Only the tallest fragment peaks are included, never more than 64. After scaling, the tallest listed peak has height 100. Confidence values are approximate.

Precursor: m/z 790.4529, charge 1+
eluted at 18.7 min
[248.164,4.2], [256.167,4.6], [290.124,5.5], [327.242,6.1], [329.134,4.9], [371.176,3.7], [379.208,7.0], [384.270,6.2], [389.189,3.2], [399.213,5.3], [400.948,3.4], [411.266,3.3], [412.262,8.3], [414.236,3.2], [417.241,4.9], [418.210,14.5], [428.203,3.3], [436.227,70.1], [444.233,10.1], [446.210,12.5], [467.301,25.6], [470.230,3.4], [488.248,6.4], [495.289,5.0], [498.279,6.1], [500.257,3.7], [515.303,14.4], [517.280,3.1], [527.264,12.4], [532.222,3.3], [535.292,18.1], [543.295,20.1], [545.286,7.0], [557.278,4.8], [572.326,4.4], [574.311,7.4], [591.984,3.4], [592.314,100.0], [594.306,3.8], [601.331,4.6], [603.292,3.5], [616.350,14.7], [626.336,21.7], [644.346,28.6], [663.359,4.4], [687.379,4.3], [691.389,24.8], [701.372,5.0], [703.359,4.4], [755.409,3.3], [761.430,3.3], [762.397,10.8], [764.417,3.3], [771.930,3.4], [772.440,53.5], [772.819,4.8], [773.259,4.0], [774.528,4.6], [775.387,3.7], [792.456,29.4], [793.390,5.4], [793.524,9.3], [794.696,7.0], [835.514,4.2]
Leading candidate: VVGVGMTK
Certainty: 99%
PTMs: none
Formula: C34H63N9O10S
Calculated monoisotopic mass: 789.4419 Da
Precursor error: +4.8 ppm
Matched intensity: 61%
Protein: Sterol carrier protein 2 (SCP2, P22307)
Location: 16-23
Observed mass: 789.446 Da
Order not fixed by the main ion series: none
Fragment annotation: y6 (592.314); y4 (436.227); parent-H2O (772.440); b7 (644.346); y7 (691.389); b7-H2O (626.336); b6 (543.295); y5 (535.292); a7 (616.350); y4-H2O (418.210); a6 (515.303); b5 (412.262); y6-H2O (574.311); y3 (379.208); a5 (384.270); internal GMT (290.124); b3 (256.167); y2 (248.164); internal VGMT (389.189); y5-H2O (517.280)

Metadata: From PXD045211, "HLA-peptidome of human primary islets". Source organism: Homo sapiens. Islets lysed by bead beating in IGEPAL buffer; HLA-I complexes immunoprecipitated with W6/32 beads, peptides acid-eluted, 5 kDa filtered, C18 cleaned; nanoElute Aurora C18 60 min gradient on timsTOF SCP, DDA-PASEF. Conditions of this sample: material: pancreatic islets; clinical group: non-diabetic donor; treatment: none (untreated); extract: HLA class I-bound peptides (W6/32 immunoprecipitation). There was no protease digestion in this experiment. The mass spectrometer was timsTOF SCP.